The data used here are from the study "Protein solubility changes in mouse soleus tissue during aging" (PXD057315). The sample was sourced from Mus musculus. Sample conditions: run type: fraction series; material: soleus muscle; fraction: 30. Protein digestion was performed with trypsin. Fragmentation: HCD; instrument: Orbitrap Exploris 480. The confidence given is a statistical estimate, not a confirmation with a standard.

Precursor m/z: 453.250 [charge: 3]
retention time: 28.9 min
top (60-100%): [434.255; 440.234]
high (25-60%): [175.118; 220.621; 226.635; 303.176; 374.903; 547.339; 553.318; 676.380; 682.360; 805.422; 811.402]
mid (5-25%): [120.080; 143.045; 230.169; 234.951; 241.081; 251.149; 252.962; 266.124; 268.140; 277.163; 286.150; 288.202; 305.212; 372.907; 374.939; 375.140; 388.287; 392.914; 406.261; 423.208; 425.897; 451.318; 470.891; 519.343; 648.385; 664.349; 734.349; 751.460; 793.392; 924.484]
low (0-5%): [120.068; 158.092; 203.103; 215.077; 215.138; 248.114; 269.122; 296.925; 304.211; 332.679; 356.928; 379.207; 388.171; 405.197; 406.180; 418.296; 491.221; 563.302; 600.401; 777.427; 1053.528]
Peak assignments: {"y1 +R": 175.118, "y2 +Q": 303.176, "y3 +H": 440.234, "y3^2+": 220.621, "y4 +L": 553.318, "y4^2+": 277.163, "y5 +E": 682.360, "y6 +E": 811.402, "y7 +I": 924.484, "b1 +(+304.21)-E": 434.255, "b2 +I": 547.339, "b3 +E": 676.380, "b4 +E": 805.422, "y1-NH3": 158.092, "y2-NH3": 286.150, "y3-NH3": 423.208, "y5-H2O": 664.349, "y5-H2O^2+": 332.679, "y6-H2O": 793.392, "a1": 406.261, "a2": 519.343, "a3": 648.385, "a4": 777.427, "LH internal": 251.149, "HQ internal": 266.124, "LHQ internal": 379.207, "intact tag": 305.212}
Peptide call: (+304.21)-EIEELHQR
Assignment confidence: very high
Calculated monoisotopic mass: 1356.7322 Da
Bonds covered: 7 of 7
Protein: Serine/threonine-protein kinase 3 (Stk3, Q9JI10)
Position in protein: 468-475
Precursor neutral mass: 1356.728 Da
Residues the ladder does not order: none